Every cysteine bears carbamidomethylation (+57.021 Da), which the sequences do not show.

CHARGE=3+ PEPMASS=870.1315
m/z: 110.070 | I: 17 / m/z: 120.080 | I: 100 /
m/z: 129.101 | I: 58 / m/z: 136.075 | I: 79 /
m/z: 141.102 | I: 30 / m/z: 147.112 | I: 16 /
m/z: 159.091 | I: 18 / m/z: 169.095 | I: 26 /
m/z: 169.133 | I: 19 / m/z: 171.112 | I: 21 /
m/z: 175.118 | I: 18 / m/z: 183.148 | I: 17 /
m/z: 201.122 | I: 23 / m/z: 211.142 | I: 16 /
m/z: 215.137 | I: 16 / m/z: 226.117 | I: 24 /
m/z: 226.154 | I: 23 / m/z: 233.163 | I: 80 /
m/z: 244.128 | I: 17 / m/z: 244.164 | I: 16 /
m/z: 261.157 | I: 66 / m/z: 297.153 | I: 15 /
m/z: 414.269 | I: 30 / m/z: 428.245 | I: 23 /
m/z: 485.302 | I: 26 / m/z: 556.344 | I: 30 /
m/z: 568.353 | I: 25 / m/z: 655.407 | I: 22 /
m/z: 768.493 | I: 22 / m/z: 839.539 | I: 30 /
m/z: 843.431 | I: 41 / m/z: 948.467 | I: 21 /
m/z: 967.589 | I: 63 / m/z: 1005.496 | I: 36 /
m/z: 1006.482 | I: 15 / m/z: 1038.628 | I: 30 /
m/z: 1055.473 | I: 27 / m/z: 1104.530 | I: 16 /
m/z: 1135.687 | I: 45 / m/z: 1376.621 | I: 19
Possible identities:
* LFIDNFDKYTDTPAGAALVAAGPKL: 90%
Chemical formula: C121H186N28O36; Theoretical neutral mass: 2607.3585 Da; Precursor mass error: +5.4 ppm; Cleavages seen: 10 of 24; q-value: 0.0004; Residues whose order the peaks leave open: L1-F2, I3-T12, G15-A16, G22-L25
Peaks accounted for:
* 120.080 = immonium F
* 136.075 = immonium Y
* 141.102 = internal-PA-CO
* 169.095 = internal-PA
* 171.112 = internal-VA
* 226.117 = internal-PAG
* 226.154 = internal-PK
* 233.163 = a2
* 244.128 = internal-DK
* 261.157 = b2
* 297.153 = internal-PAGA
* 414.269 = y4
* 485.302 = y5
* 556.344 = y6
* 568.353 = y13^2+
* 655.407 = y7
* 768.493 = y8
* 839.539 = y9
* 967.589 = y11
* 1038.628 = y12
* 1135.687 = y13

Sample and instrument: Sample conditions: organism: human gut metagenome; material: feces (ex vivo cultured gut microbiota). Proteins were cut into peptides with trypsin. Acquisition details: instrument Orbitrap Exploris 480, fragmentation HCD.